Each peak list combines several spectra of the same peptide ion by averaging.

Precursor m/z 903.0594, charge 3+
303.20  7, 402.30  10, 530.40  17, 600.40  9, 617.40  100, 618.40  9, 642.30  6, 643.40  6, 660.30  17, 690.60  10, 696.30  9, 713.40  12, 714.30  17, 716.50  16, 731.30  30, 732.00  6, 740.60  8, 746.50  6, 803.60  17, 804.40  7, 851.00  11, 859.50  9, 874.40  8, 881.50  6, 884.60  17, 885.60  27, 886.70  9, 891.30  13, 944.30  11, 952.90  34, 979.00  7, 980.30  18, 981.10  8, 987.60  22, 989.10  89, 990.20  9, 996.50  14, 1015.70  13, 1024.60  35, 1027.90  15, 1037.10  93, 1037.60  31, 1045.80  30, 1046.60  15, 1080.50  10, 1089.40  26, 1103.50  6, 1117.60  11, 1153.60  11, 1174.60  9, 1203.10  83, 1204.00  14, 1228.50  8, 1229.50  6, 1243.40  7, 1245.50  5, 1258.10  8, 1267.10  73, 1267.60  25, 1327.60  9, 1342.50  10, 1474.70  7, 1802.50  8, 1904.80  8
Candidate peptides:
* ENETGEAPADDVVM[Oxidation]DEDASVSQVQR	confident, 99%
Modified residues: oxidation on M14
Explained intensity: 74%
Backbone bonds with an ion: 14 of 24
Source protein: Cell division cycle protein 48 (cdc48, Q9P3A7)
Position in protein: 729-753
Order taken from the database: E1-T4, G5-E6, P8-V12, D15-D17
Labelled peaks: y2 (303.20); y3 (402.30); y4 (530.40); y5-NH3 (600.40); y5 (617.40); y5 isotope (618.40); b6-H2O (642.30); b6-NH3 (643.40); b6 (660.30); b7-H2O (713.40); b7-NH3 (714.30); y6 (716.50); b7 (731.30); y13 2+ (740.60); y7 (803.60); y7 isotope (804.40); b16-H2O 2+ (851.00); y8 (874.40); b9-H2O (881.50); b18 2+ (952.90); b19-H2O 2+ (987.60); y18 2+ (989.10); b19 2+ or b10-H2O (996.50); y19-H2O 2+ (1015.70); y19 2+ (1024.60); b20-H2O 2+ (1037.10); b20 2+ (1045.80); b21 2+ or y20 2+ (1089.40); y21 2+ (1117.60); b22 2+ (1153.60); b23 2+ (1203.10); b12 (1228.50); b12 isotope (1229.50); b24-H2O 2+ (1258.10); b24 2+ (1267.10); b13 (1327.60); b14 (1474.70); b18 (1904.80)

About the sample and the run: The sample comes from Schizosaccharomyces pombe. Ions fragmented via CID. Fragment tolerance: 0.5 m/z.